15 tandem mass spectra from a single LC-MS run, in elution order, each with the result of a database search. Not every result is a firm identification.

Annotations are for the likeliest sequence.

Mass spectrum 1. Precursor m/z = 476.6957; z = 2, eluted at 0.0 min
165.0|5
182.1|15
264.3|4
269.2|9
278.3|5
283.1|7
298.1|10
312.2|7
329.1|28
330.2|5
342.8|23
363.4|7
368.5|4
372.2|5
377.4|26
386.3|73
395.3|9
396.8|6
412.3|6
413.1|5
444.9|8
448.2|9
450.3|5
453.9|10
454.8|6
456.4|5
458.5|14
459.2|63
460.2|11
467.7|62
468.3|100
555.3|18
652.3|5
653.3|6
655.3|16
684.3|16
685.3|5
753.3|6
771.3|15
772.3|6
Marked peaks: 182.1 y1, 283.1 y2, 412.3 y3, 655.3 y5, 396.8 y6++, 298.1 b2, 413.1 b3, 771.3 b6, 386.3 b6++, 165.0 y1-NH3, 652.3 b5-H2O, 653.3 b5-NH3, 753.3 b6-H2O, 467.7 precursor-H2O++, 772.3 b6 M+1
Putative peptide: C(cam)HDKETY [0.95]
Source protein: Integral membrane protein 2B (ITM2B, Q9Y287) | Protein's organism: Homo sapiens

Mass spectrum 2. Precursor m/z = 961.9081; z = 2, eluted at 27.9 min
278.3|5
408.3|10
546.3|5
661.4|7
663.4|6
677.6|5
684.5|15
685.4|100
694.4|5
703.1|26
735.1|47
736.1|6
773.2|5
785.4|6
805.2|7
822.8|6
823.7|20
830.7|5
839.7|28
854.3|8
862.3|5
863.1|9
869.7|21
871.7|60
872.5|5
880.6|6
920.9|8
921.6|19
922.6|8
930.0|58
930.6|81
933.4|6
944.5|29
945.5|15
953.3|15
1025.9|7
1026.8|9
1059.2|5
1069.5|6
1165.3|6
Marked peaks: 854.3 y7, 869.7 y14++, 785.4 b7, 1069.5 b9, 735.1 b12++, 871.7 b15++
Putative peptide: ANSQDIRHM(ox)HFDGTDY [0.90]
Source protein: Pro-epidermal growth factor (EGF, P01133) | Protein's organism: Homo sapiens

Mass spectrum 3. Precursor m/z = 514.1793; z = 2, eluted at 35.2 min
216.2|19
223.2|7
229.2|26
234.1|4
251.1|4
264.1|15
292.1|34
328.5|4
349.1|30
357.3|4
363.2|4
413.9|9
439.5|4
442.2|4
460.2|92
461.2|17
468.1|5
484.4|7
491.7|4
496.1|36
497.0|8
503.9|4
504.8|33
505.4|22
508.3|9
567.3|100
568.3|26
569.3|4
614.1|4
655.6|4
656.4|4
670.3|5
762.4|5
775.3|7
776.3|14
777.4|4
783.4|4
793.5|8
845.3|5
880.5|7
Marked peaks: -
Putative peptide: no confident match

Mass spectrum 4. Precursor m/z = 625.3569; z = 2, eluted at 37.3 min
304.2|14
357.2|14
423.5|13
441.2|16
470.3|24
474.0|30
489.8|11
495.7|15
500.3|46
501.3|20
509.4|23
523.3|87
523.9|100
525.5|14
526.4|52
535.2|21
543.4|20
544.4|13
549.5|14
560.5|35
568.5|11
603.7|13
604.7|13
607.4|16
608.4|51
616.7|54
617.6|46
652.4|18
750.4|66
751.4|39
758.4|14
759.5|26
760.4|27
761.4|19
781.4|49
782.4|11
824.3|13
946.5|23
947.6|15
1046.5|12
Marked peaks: 304.2 y2, 500.3 y4, 525.5 y9++, 523.3 b5, 750.4 b7, 946.5 b9, 616.7 precursor-H2O++, 501.3 y4 M+1, 751.4 b7 M+1, 947.6 b9 M+1
Putative peptide: TVKGHQVPVVW [0.90]
Source protein: Inter-alpha-trypsin inhibitor heavy chain H5 (ITIH5, Q86UX2) | Protein's organism: Homo sapiens

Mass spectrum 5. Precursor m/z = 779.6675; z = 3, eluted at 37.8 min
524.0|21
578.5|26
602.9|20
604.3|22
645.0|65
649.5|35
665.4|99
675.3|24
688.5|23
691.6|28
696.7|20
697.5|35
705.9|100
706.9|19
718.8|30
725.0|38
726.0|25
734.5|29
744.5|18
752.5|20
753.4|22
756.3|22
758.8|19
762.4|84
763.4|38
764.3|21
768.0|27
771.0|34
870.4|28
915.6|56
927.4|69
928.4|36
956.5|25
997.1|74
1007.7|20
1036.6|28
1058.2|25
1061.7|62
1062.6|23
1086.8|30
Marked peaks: 756.3 y6, 870.4 y8, 927.4 y9, 578.5 y11++, 915.6 y17++, 997.1 y18++, 1061.7 y19++, 649.5 b11++, 734.5 b13++, 1007.7 b18++, 1058.2 b19++, 1086.8 b20++, 725.0 b20+++, 604.3 b6-H2O, 705.9 b12++ or b19+++, 928.4 y9 M+1
Putative peptide: TNEYGGREM(ox)QDLGGGERM(ox)TGF [0.99]
Source protein: Desmoglein-1 (DSG1, Q02413) | Protein's organism: Homo sapiens

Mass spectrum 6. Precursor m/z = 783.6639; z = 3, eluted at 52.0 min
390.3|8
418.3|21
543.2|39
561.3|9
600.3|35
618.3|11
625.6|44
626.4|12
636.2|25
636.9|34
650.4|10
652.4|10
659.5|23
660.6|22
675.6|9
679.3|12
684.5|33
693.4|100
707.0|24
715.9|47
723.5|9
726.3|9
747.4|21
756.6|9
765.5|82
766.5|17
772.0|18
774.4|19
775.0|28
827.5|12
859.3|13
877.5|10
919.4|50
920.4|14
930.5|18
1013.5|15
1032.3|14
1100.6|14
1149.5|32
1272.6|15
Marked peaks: 919.4 y8, 1032.3 y9, 679.3 b6, 659.5 b11++, 715.9 b12++, 723.5 b19+++, 650.4 b11-H2O++, 707.0 b12-H2O++ or y6, 920.4 y8 M+1
Putative peptide: DHSKNPC(cam)EDSFLPDTEGHTY [0.60]

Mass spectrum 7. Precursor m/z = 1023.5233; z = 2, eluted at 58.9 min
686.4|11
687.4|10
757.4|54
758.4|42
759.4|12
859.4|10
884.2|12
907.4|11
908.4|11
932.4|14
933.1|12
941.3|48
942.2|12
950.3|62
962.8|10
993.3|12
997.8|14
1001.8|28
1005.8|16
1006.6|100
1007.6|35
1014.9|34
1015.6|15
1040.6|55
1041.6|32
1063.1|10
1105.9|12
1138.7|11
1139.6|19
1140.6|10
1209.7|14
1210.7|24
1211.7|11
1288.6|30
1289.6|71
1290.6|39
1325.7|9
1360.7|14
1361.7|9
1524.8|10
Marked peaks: 1006.6 y9, 1040.6 b10, 907.4 b9-H2O, 908.4 b9-NH3, 1014.9 precursor-H2O++, 1007.6 y9 M+1, 1041.6 b10 M+1
Putative peptide: RVEAPTTLGDNTAANNVRF [0.60]

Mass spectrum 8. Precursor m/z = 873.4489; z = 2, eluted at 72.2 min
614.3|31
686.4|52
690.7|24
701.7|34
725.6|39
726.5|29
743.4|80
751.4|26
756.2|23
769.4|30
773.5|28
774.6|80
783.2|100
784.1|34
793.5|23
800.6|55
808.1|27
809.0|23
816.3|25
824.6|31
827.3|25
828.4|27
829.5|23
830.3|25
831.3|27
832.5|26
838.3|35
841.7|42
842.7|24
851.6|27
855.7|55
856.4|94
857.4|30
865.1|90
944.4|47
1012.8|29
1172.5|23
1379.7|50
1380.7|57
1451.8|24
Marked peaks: 793.5 y7, 838.3 b8, 690.7 y12++ or b13++, 1379.7 y12 or b13
Putative peptide: VPVAPIC(cam)TDKINAANY [0.90]
Source protein: Putative protein-lysine deacylase ABHD14B (ABHD14B, Q96IU4) | Protein's organism: Homo sapiens

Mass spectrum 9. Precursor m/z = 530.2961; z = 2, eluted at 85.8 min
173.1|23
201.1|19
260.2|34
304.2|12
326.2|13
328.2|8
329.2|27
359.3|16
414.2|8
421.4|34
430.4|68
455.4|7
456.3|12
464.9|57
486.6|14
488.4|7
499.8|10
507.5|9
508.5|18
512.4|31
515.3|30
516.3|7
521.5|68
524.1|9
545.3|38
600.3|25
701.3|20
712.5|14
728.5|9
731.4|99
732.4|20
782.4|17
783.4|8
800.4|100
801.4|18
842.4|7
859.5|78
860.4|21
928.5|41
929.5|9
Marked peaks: 260.2 y2, 359.3 y3, 488.4 y4, 545.3 y5, 731.4 y6, 859.5 y7, 430.4 y7++, 201.1 b2, 329.2 b3, 515.3 b4, 701.3 b6, 800.4 b7, 928.5 b8, 464.9 b8++, 842.4 y7-NH3, 782.4 b7-H2O, 173.1 a2, 521.5 precursor-H2O++, 516.3 b4 M+1, 732.4 y6 M+1, 801.4 b7 M+1, 860.4 y7 M+1, 929.5 b8 M+1
Putative peptide: SLQWGEVKL [0.99]
Source protein: Complement factor I (CFI, P05156) | Protein's organism: Homo sapiens

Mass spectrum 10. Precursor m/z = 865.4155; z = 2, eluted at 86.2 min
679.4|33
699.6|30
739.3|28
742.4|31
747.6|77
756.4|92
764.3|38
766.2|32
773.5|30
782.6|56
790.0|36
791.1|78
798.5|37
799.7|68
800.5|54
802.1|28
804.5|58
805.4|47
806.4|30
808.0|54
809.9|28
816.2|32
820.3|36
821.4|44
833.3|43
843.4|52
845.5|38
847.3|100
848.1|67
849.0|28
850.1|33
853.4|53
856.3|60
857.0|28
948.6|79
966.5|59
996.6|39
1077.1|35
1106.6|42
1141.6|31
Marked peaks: 764.3 y7, 766.2 b7, 853.4 b8, 966.5 b9, 856.3 precursor-H2O++
Putative peptide: NINEHTGSISSELESL [0.80]

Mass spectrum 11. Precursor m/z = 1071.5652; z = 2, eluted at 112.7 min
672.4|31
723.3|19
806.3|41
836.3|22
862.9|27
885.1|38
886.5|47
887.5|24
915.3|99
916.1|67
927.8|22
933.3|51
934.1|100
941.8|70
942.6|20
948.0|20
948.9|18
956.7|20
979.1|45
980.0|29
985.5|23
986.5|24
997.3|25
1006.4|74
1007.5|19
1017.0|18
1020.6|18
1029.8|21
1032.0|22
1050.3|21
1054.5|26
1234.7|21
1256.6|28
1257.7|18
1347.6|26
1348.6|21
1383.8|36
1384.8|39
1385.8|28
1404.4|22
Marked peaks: 672.4 y6, 886.5 y8, 985.5 y9, 1256.6 b11, 885.1 b16++, 941.8 b17++, 887.5 y8 M+1, 1257.7 b11 M+1
Putative peptide: VIQC(cam)QAEAQEVTIARAIEL [0.90]
Source protein: BRO1 domain-containing protein BROX (BROX, Q5VW32) | Protein's organism: Homo sapiens

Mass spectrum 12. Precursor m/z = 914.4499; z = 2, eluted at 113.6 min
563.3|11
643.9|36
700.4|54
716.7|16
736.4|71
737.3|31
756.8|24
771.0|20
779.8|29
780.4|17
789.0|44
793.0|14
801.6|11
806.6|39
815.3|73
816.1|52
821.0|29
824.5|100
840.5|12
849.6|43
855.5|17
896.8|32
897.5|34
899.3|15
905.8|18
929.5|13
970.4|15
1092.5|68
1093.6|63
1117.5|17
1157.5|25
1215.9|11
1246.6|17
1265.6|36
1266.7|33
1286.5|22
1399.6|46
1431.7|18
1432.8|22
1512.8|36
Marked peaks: -
Putative peptide: none found

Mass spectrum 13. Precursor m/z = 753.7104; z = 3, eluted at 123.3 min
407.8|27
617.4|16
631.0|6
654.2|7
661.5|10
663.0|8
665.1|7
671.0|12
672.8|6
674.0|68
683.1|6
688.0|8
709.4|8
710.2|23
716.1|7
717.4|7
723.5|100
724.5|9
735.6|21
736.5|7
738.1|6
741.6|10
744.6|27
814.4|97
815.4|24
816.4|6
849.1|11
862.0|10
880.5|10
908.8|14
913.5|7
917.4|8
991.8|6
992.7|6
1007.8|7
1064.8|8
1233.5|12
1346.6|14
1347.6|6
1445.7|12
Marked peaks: 717.4 y6, 814.4 y7, 407.8 y7++, 913.5 y8, 738.1 y13++, 1233.5 b12, 617.4 b12++, 1346.6 b13, 674.0 b13++, 1445.7 b14, 723.5 b14++, 1064.8 b20++, 815.4 y7 M+1, 1347.6 b13 M+1
Putative peptide: AGLDPDTDYDVALVPESNVRL [0.90]
Source protein: von Willebrand factor A domain-containing protein 1 (VWA1, Q6PCB0) | Protein's organism: Homo sapiens

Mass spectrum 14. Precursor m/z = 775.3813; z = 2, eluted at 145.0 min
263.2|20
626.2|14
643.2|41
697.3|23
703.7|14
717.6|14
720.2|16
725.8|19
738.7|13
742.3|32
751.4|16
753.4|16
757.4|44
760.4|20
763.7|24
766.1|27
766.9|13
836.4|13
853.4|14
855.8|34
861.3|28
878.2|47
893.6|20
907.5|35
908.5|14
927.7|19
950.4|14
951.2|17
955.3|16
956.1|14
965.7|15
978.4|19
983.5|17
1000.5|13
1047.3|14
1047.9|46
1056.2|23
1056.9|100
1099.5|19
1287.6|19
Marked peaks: 263.2 y2, 697.3 y6, 907.5 y8, 978.4 y9, 643.2 b6, 853.4 b8, 1000.5 b9, 1099.5 b10, 1287.6 b12, 626.2 b6-NH3, 836.4 b8-NH3, 983.5 b9-NH3, 908.5 y8 M+1
Putative peptide: DINDNAPIFVSTPF [0.90]
Source protein: Cadherin EGF LAG seven-pass G-type receptor 2 (CELSR2, Q9HCU4) | Protein's organism: Homo sapiens

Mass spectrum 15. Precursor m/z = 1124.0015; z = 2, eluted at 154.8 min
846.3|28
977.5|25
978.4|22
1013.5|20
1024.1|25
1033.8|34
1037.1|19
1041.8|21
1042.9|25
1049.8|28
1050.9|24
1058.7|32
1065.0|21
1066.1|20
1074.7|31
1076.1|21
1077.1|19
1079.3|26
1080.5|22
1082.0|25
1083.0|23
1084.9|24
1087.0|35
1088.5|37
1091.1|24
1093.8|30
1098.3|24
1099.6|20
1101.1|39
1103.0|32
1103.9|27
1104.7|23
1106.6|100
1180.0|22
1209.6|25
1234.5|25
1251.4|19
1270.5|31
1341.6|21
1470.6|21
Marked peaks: 977.5 y8, 1106.6 y9, 1234.5 y10, 1013.5 b9, 1270.5 b11, 1341.6 b12, 1470.6 b13
Putative peptide: LQAELEEAEQEAEEQMEQL [0.90]
Source protein: Vacuolar protein sorting-associated protein 37D (VPS37D, Q86XT2) | Protein's organism: Homo sapiens

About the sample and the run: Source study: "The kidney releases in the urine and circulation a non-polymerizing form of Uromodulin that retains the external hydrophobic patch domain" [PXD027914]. In terms of species, the sample is from Homo sapiens. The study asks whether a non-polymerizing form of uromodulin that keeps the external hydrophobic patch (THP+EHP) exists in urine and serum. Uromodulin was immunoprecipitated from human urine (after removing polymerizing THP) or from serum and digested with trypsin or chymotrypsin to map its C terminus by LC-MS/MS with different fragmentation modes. Conditions of this sample: method: Orbitrap Fusion Lumos, chymotrypsin digest, CID. The sample was digested using chymotrypsin. Precursor fragmentation: CID. Fragments were measured at unit resolution, so match them within 0.5 m/z.